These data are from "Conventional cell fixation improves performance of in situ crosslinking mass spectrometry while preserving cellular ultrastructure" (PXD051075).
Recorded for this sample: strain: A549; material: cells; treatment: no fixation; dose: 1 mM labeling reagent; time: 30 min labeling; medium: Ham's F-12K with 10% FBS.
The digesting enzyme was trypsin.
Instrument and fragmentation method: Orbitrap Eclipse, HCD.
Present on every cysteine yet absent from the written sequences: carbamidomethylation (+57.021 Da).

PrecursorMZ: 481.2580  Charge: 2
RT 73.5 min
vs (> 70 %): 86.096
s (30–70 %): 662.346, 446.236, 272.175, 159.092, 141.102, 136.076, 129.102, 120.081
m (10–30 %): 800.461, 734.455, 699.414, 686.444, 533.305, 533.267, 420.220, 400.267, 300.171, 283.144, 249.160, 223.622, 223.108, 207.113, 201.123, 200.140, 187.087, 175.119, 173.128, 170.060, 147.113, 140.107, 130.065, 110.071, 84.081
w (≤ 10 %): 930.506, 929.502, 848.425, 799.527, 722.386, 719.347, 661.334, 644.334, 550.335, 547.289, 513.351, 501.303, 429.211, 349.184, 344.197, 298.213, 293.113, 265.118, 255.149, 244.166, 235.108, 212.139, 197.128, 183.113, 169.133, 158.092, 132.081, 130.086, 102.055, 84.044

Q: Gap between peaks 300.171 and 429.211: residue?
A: The residue mass of glutamate (E) is 129.043, which matches the gap of 129.040.

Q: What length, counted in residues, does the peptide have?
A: A total of 8 residues.

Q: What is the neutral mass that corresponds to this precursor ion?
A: Multiplying (m/z − 1.00728) by 2 gives a neutral mass of 960.501 Da.

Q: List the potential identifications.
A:
1. LWEISTGR [0.99]

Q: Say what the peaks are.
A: imm(E-H2O) (84.044), imm(L/I) (86.096), imm(E) (102.055), y1-NH3 (158.092), imm(W) (159.092), y1 (175.119), a2 (272.175), b2 (300.171), y4 (420.220), b3 (429.211), y5 (533.305), y6-H2O (644.334), y6 (662.346), y7 (848.425)
Likely interfering peptide: LSFYETGEIPRK/3 at m/z 480.59, with y1 (147.113), b2 (201.123), y3 (400.267), y4 (513.351), y6 (699.414), y7 (800.461), y8 (929.502)